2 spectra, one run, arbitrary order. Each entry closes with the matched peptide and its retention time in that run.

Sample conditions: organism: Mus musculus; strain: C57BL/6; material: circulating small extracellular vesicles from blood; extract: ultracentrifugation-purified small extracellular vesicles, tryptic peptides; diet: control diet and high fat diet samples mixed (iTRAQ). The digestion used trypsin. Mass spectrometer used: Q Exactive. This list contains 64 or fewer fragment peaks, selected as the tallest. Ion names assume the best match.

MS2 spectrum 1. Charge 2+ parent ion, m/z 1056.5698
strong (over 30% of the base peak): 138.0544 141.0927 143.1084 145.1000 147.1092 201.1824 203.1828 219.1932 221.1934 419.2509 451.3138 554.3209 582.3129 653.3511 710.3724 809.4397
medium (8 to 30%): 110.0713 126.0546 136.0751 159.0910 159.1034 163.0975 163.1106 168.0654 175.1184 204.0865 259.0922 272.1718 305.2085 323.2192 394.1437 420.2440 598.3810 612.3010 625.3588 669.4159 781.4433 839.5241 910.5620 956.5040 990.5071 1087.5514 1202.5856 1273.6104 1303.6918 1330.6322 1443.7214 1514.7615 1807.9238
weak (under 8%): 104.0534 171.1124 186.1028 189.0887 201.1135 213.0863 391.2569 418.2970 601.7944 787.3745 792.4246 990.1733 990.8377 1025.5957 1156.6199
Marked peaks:
immonium M	104.0534
immonium Y	136.0751
internal GL	171.1124
intact tag	305.2085
a1	391.2569
b1	419.2509
y1	451.3138
a2	554.3209
b2	582.3129
y2	598.3810
a3	625.3588
b3	653.3511
y3	669.4159
b4	710.3724
a5	781.4433
b5-NH3	792.4246
b5	809.4397
y5	839.5241
y6	910.5620
b6	956.5040
y7	1025.5957
b7	1087.5514
y8	1156.6199
b8	1202.5856
b9	1273.6104
y9	1303.6918
b10	1330.6322
b11	1443.7214
b12	1514.7615
Top candidate: (+304.21)-NYAGVFMDAGLAFK(+304.21)
Reliability: very high
Elution time: 51.0 minutes

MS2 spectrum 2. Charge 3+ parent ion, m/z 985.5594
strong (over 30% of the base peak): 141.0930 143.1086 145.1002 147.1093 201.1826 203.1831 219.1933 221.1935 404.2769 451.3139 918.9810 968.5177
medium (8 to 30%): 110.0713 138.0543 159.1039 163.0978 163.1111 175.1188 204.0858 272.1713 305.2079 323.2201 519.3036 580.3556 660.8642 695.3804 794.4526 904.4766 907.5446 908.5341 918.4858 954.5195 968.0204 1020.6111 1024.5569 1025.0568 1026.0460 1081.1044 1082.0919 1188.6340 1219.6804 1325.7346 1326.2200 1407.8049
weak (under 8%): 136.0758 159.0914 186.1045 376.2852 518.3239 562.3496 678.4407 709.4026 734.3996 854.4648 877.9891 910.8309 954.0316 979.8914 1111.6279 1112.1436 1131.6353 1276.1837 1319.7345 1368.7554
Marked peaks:
immonium Y	136.0758
a1	376.2852
b1	404.2769
y1	451.3139
b2	518.3239
y2-H2O	562.3496
y2	580.3556
y3	695.3804
y4	794.4526
b13 2+	854.4648
y5	907.5446
b14 2+	918.4858
b14 2+ isotope	918.9810
b15 2+	968.0204
parent-NH3 3+	979.8914
y6	1020.6111
b16 2+	1024.5569
b17 2+	1081.1044
y17 2+	1111.6279
b7-H2O	1131.6353
b8-H2O	1188.6340
y20 2+	1276.1837
b9	1319.7345
Top candidate: (+304.21)-VNTNYRPGLPFSGQVLLVDEK(+304.21)
Reliability: very high
Elution time: 45.6 minutes